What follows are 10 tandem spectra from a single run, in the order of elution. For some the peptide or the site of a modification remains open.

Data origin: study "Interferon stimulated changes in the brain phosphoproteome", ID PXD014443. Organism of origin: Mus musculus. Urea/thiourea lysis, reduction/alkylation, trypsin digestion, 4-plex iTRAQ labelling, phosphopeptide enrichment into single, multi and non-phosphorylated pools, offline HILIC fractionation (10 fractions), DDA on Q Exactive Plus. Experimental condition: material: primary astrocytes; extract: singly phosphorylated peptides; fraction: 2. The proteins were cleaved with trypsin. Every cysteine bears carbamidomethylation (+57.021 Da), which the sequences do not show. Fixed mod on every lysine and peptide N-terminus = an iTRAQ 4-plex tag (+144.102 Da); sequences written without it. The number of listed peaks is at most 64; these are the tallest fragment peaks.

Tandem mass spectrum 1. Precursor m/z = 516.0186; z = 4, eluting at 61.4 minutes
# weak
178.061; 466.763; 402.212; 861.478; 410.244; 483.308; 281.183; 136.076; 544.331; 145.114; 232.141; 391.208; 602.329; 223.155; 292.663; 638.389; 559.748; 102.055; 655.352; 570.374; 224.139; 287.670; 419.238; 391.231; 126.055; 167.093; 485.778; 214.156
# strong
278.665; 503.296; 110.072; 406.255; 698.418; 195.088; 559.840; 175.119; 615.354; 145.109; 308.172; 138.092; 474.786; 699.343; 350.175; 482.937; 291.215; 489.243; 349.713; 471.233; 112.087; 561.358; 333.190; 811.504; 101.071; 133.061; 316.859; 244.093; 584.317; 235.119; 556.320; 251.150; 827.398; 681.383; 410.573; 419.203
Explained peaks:
175.119 → y1
561.358 → y3
281.183 → y3++
698.418 → y4
349.713 → y4++
811.504 → y5
406.255 → y5++
474.786 → y6++
316.859 → y6+++
503.296 → y7++
559.840 → y8++
681.383 → y10++
232.141 → b1
333.190 → b2
544.331 → y3-NH3
615.354 → y9-NH3++
402.212 → b3-H3PO4
489.243 → b4-H3PO4
602.329 → b5-H3PO4
167.093 → int GH-CO
195.088 → int GH
223.155 → int HL-CO
244.093 → int DQ
251.150 → int HL
308.172 → int LGH
101.071 → imm Q
110.072 → imm H
112.087 → imm R-NH3
145.109 → cleaved tag
ID: STS[+79.9663]SIDQLGHLHNKR (likely, 65%); or STSS[+79.9663]IDQLGHLHNKR (unlikely, 30%)
The fragments leave the site open.

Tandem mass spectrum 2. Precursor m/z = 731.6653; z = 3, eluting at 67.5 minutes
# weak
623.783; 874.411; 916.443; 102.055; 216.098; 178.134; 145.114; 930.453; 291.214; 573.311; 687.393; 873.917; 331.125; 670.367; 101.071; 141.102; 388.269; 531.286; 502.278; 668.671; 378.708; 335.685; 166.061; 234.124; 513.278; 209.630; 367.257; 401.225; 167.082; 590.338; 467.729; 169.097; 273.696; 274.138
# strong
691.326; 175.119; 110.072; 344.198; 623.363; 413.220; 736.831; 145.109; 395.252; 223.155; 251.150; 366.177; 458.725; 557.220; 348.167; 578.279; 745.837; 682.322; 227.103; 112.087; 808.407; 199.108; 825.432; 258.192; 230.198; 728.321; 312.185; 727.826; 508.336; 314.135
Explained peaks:
175.119 → y1
209.630 → y3++
590.338 → y5
687.393 → y6
344.198 → y6++
258.192 → b1
395.252 → b2
508.336 → b3
623.363 → b4
312.185 → b4++
401.225 → y3-NH3
502.278 → y4-NH3
251.150 → y4-H2O++
573.311 → y5-NH3
670.367 → y6-NH3
335.685 → y6-NH3++
378.708 → y7-H3PO4++
916.443 → y8-H3PO4
458.725 → y8-H3PO4++
623.783 → y11-H3PO4++
736.831 → y13-H3PO4++
230.198 → a1
367.257 → a2
141.102 → int PA-CO
169.097 → int PA
199.108 → int PE-CO
216.098 → int SQ
227.103 → int PE
314.135 → int PES
331.125 → int SQD
366.177 → int HID
513.278 → int PATSR
557.220 → int PESQD
101.071 → imm Q
102.055 → imm E
110.072 → imm H
112.087 → imm R-NH3
145.109 → cleaved tag
ID: IHIDPESQDCS[+79.9663]PATSRR (confident, 98%)

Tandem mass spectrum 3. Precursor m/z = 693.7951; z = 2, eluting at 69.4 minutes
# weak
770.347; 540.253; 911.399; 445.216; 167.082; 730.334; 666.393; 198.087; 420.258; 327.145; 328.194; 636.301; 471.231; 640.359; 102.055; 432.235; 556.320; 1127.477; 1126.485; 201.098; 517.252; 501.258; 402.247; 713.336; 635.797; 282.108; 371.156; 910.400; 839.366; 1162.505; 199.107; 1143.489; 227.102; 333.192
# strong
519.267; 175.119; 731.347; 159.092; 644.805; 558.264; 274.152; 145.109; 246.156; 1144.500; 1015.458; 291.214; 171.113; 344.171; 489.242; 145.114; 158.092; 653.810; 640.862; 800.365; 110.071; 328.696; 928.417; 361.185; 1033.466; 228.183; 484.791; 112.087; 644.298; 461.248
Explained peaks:
175.119 → y1
432.235 → y3
519.267 → y4
731.347 → y6
274.152 → b1
361.185 → b2
489.242 → b3
158.092 → y1-NH3
344.171 → y2-NH3
501.258 → y4-H2O
713.336 → y6-H2O
800.365 → y7-H3PO4
1015.458 → y9-H3PO4
471.231 → b3-H2O
558.264 → b4-H3PO4
770.347 → b6-H3PO4
928.417 → b8-H3PO4
246.156 → a1
333.192 → a2
461.248 → a3
644.805 → prec-H3PO4++
371.156 → int PDSA
102.055 → imm E
112.087 → imm R-NH3
159.092 → imm W
145.109 → cleaved tag
ID: ESQS[+79.9663]PDSAWR (confident, 99%)

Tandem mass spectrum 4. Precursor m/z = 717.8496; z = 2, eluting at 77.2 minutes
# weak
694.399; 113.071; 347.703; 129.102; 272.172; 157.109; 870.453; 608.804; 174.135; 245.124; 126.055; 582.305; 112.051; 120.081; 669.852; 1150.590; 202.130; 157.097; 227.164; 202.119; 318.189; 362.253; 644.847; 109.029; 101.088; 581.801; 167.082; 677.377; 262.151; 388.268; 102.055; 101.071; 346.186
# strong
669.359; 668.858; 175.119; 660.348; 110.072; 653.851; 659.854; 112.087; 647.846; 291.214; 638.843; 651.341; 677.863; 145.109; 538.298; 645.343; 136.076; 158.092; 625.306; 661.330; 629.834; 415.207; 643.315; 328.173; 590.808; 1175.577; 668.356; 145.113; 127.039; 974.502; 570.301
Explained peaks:
175.119 → y1
262.151 → y2
538.298 → y4
694.399 → y5
347.703 → y5++
202.130 → b1
346.186 → b3
157.109 → y1-H2O
158.092 → y1-NH3
245.124 → y2-NH3
677.377 → y5-NH3
328.173 → b3-H2O
415.207 → b4-H3PO4
643.315 → b6-H3PO4
581.801 → b10-H3PO4++
174.135 → a1
318.189 → a3
668.858 → prec-H3PO4++
112.087 → imm R-NH3
136.076 → imm Y
145.109 → cleaved tag
582.305 → b10-H3PO4++ M+1
669.359 → prec-H3PO4++ M+1
ID: GGSS[+79.9663]LDRLYSR (likely, 75%); or GGS[+79.9663]SLDRLYSR (unlikely, 20%)
The fragments leave the site open.

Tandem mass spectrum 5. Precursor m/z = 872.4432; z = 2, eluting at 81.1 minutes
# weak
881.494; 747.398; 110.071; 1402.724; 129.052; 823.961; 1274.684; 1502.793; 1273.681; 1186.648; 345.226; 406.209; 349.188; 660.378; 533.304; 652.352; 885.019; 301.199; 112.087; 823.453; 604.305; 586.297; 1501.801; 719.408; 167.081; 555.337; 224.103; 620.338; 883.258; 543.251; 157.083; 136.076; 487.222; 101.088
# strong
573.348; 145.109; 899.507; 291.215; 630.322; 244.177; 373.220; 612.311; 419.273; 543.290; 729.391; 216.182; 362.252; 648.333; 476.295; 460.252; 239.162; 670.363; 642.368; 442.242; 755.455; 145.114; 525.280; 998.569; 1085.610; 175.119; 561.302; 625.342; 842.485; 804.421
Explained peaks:
291.215 → y1
362.252 → y2
419.273 → y3
476.295 → y4
573.348 → y5
244.177 → b1
373.220 → b2
460.252 → b3
561.302 → b4
648.333 → b5
747.398 → b6
804.421 → b7
642.368 → y6-H3PO4
755.455 → y7-H3PO4
842.485 → y8-H3PO4
899.507 → y9-H3PO4
998.569 → y10-H3PO4
1085.610 → y11-H3PO4
1186.648 → y12-H3PO4
1273.681 → y13-H3PO4
1402.724 → y14-H3PO4
442.242 → b3-H2O
543.290 → b4-H2O
630.322 → b5-H2O
729.391 → b6-H2O
216.182 → a1
345.226 → a2
533.304 → a4
620.338 → a5
719.408 → a6
823.453 → prec-H3PO4++
145.109 → cleaved tag
823.961 → prec-H3PO4++ M+1
1274.684 → y13-H3PO4 M+1
ID: VESTSVGSIS[+79.9663]PGGAK (probable, 85%); or VESTSVGS[+79.9663]ISPGGAK (unlikely, 15%)
The fragments leave the site open.

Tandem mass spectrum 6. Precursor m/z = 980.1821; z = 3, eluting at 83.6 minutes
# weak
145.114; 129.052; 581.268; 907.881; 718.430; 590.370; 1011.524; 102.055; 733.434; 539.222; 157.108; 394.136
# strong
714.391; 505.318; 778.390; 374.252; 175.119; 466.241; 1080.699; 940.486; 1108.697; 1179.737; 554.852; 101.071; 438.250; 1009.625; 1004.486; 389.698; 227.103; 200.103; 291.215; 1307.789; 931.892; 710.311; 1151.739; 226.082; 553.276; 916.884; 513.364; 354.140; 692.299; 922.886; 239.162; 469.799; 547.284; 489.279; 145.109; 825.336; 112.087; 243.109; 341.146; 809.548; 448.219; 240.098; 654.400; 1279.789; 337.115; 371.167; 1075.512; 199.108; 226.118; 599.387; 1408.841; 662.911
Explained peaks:
291.215 → y1
438.250 → y2
553.276 → y3
778.390 → y5
389.698 → y5++
1004.486 → y7
1075.512 → y8
513.364 → b3
469.799 → b7++
1009.625 → b8
505.318 → b8++
1108.697 → b9
554.852 → b9++
1179.737 → b10
590.370 → b10++
1307.789 → b11
654.400 → b11++
718.430 → b12++
374.252 → y2-CH4SO
489.279 → y3-CH4SO
714.391 → y5-CH4SO
940.486 → y7-CH4SO
1011.524 → y8-CH4SO
1080.699 → a9
1151.739 → a10
1279.789 → a11
341.146 → int PQD
371.167 → int QQN
101.071 → imm Q
102.055 → imm E
112.087 → imm R-NH3
145.109 → cleaved tag
ID: VLRPQVTAVAQQNQGEAPEPQDM[+15.9949]K (confident, 99%)

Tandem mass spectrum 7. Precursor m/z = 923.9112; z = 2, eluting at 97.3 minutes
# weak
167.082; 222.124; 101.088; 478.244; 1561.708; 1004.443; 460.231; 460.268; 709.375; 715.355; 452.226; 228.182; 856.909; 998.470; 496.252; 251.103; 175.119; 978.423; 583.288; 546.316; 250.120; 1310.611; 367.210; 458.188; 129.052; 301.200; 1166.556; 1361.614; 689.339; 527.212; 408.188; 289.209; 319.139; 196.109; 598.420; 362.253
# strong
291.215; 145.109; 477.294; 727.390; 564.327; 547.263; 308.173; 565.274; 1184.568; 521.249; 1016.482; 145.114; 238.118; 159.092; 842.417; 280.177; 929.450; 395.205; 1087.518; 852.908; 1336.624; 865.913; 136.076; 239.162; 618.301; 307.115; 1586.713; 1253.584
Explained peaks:
291.215 → y1
477.294 → y2
564.327 → y3
727.390 → y4
842.417 → y5
929.450 → y6
1016.482 → y7
1087.518 → y8
1184.568 → y9
308.173 → b1
395.205 → b2
496.252 → b3
460.268 → y2-NH3
546.316 → y3-H2O
709.375 → y4-H2O
998.470 → y7-H2O
1166.556 → y9-H2O
1253.584 → y10-H3PO4
478.244 → b3-H2O
565.274 → b4-H3PO4
280.177 → a1
367.210 → a2
251.103 → int YS
458.188 → int PASSD
136.076 → imm Y
159.092 → imm W
145.109 → cleaved tag
ID: YSTS[+79.9663]PASSDYSWK (confident, 99%)

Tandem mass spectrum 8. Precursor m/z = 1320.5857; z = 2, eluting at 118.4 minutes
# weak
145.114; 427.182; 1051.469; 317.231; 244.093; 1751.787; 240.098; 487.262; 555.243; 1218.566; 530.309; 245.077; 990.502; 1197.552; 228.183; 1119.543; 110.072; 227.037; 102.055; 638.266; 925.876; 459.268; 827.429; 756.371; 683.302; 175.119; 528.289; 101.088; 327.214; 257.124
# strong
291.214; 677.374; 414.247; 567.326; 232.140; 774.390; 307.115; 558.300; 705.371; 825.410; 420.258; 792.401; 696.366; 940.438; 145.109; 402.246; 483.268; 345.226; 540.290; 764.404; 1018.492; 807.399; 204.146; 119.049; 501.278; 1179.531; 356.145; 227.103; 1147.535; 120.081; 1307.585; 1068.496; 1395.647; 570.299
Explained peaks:
291.214 → y1
420.258 → y2
567.326 → y3
696.366 → y4
825.410 → y5
940.438 → y6
1068.496 → y7
1395.647 → y10
232.140 → b1
345.226 → b2
402.246 → y2-H2O
807.399 → y5-H2O
1051.469 → y7-NH3
1179.531 → y8-NH3
1307.585 → y9-NH3
327.214 → b2-H2O
414.247 → b3-H3PO4
501.278 → b4-H3PO4
558.300 → b5-H3PO4
638.266 → b5-H2O
705.371 → b6-H3PO4
792.401 → b7-H3PO4
1018.492 → b9-H3PO4
1147.535 → b10-H3PO4
1218.566 → b11-H3PO4
204.146 → a1
317.231 → a2
227.103 → int PE
244.093 → int QD
245.077 → int DE
257.124 → int QQ
356.145 → int PEE
427.182 → int PEEA
555.243 → int PEEAQ
683.302 → int PEEAQQ
102.055 → imm E
120.081 → imm F
145.109 → cleaved tag
ID: SLS[+79.9663]SGFSPEEAQQQDEEFEK (probable, 95%)

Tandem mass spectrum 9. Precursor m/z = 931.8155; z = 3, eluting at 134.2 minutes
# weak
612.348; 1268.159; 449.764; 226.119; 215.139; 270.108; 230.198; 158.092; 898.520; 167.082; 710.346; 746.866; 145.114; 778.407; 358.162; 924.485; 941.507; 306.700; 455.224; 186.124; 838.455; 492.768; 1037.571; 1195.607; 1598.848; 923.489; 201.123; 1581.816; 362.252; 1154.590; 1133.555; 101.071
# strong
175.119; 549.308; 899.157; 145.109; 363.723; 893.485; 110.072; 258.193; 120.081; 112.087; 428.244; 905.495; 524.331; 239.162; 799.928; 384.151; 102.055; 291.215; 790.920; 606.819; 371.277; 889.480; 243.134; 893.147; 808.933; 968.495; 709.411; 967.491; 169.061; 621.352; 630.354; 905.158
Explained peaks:
175.119 → y1
306.700 → y5++
363.723 → y6++
428.244 → y7++
492.768 → y8++
549.308 → y9++
606.819 → y10++
778.407 → y13++
258.193 → b1
371.277 → b2
1581.816 → b12
158.092 → y1-NH3
524.331 → y4-NH3
709.411 → y6-NH3
838.455 → y7-NH3
967.491 → y8-NH3
1195.607 → y10-NH3
898.520 → b7-H3PO4
449.764 → b7-H3PO4++
621.352 → b10-H3PO4++
1598.848 → b13-H3PO4
799.928 → b13-H3PO4++
230.198 → a1
899.157 → prec-H3PO4+++
201.123 → int IS
215.139 → int TL
243.134 → int LE
358.162 → int LED
101.071 → imm Q
102.055 → imm E
112.087 → imm R-NH3
145.109 → cleaved tag
968.495 → y8-NH3 M+1
ID: LISQRSS[+79.9663]LETLEDIEENAPLRR (unlikely, 35%); or LIS[+79.9663]QRSSLETLEDIEENAPLRR (unlikely, 35%); or LISQRS[+79.9663]SLETLEDIEENAPLRR (unlikely, 25%)
The fragments leave the site open.

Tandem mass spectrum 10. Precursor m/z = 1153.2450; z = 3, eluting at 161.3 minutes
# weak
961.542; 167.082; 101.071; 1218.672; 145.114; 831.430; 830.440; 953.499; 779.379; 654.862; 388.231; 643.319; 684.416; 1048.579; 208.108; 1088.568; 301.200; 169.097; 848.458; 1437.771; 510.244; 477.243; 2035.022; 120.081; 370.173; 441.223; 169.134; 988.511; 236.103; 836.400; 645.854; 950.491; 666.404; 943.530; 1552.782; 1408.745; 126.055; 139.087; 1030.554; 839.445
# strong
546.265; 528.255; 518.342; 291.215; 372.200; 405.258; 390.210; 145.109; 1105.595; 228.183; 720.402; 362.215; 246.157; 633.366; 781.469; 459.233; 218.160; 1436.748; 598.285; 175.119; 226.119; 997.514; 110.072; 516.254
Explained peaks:
291.215 → y1
405.258 → y2
518.342 → y3
633.366 → y4
720.402 → y5
848.458 → y6
961.542 → y7
1048.579 → y8
1105.595 → y9
1218.672 → y10
1436.748 → y12
246.157 → b1
390.210 → b3
477.243 → b4
388.231 → y2-NH3
831.430 → y6-NH3
943.530 → y7-H2O
1088.568 → y9-NH3
372.200 → b3-H2O
459.233 → b4-H2O
546.265 → b5-H3PO4
643.319 → b6-H3PO4
218.160 → a1
362.215 → a3
370.173 → int PGSQ
598.285 → int PGSQLD
684.416 → int PGGLSK
101.071 → imm Q
145.109 → cleaved tag
ID: TGSSS[+79.9663]PPGGLSKPGSQLDSMLGSLQSDLNK (likely, 80%); or TGSSSPPGGLSKPGS[+79.9663]QLDSMLGSLQSDLNK (unlikely, 5%); or TGSSSPPGGLS[+79.9663]KPGSQLDSMLGSLQSDLNK (unlikely, 5%)
The fragments leave the site open.